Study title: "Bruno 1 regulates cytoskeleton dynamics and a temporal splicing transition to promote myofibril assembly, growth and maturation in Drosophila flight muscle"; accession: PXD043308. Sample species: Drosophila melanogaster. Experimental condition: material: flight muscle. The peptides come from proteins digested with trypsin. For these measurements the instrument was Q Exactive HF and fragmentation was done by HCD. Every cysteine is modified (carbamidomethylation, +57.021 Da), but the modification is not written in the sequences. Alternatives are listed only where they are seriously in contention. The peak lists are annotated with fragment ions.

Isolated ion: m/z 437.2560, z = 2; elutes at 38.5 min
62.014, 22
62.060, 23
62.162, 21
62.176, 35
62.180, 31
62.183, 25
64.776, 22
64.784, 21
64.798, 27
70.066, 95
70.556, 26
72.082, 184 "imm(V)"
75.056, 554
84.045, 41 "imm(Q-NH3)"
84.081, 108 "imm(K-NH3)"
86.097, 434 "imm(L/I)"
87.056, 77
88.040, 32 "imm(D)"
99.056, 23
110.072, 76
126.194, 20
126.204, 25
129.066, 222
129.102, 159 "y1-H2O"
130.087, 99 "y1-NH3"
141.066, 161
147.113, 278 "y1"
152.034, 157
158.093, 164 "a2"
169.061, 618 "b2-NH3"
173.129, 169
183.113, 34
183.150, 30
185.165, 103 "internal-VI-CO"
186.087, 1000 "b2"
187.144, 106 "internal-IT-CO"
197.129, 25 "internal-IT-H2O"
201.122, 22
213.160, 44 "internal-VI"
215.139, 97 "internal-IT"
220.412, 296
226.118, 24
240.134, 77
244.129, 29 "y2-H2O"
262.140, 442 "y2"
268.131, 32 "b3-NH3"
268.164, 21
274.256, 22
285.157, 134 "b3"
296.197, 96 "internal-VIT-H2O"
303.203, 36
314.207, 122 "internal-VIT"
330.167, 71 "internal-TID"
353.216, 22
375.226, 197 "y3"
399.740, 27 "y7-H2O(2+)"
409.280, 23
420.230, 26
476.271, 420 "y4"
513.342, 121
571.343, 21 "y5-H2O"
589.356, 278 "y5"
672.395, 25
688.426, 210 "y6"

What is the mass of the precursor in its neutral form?
872.497 Da, where the mass equals 2 times (m/z − 1.00728).

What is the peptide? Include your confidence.
GQVITIDK
Conf.: confident